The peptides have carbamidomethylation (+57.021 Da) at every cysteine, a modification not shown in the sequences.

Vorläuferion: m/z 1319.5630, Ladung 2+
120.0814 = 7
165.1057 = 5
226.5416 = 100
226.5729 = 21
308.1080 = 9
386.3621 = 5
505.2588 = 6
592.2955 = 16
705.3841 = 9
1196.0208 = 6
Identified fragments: 505.2588 -> y5, 592.2955 -> y6, 705.3841 -> y7, 308.1080 -> b2, 120.0814 -> imm F
Best match: FCFEGM(ox)EESGSEGLDELISSEAAK
Estimated probability: 60%
Observed mass: 2637.111 Da

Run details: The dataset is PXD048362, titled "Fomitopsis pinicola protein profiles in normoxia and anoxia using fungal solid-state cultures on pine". Sample species: Fomitopsis pinicola. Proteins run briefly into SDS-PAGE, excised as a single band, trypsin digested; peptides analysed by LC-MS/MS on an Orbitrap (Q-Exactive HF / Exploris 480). Protease used: trypsin. Tandem mass spectra were obtained on Orbitrap Exploris 480.